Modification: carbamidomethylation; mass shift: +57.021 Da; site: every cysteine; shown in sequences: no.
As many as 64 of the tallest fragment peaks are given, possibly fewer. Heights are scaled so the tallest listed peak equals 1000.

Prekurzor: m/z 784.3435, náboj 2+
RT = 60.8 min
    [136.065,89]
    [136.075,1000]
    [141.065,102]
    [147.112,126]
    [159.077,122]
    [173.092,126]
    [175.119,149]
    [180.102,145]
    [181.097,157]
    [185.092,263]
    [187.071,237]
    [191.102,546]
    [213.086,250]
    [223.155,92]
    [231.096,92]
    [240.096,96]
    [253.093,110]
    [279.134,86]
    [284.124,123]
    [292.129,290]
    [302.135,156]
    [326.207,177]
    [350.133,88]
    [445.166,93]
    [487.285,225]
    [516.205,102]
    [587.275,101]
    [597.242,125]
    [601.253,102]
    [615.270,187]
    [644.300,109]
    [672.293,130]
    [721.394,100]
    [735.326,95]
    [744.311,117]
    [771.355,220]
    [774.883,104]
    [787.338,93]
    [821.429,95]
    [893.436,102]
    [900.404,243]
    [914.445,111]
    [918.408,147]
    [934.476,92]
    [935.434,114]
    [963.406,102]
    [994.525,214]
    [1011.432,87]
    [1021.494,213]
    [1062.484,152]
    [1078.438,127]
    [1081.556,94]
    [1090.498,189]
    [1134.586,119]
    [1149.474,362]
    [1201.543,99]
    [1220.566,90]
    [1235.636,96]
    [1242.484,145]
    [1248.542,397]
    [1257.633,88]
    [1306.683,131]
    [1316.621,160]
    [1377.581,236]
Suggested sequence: GEYQGVFHCAVETA
ID confidence: 99%
Modified residues: only the fixed ones
Theoretical neutral mass: 1566.6773 Da
Protein's organism: Homo sapiens
Precursor neutral mass: 1566.672 Da
Specificity: one end was not made by the enzyme
Peak labels:
136.08,immonium Y
159.08,a2
173.09,y2-H2O
187.07,b2
191.10,y2
302.14,y3-H2O
350.13,b3
445.17,int. FHC
787.34,y7
900.40,b8-H2O
918.41,b8
1078.44,b9
1090.50,y10
1149.47,b10
1248.54,b11
1377.58,b12

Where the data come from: The sample under study is from Homo sapiens. The sample: material: retinal pigment epithelium, organelle-enriched fraction; clinical group: early AMD (Minnesota Grading System stage 2). Proteins were subjected to digestion with trypsin. Source instrument: Orbitrap Fusion Lumos.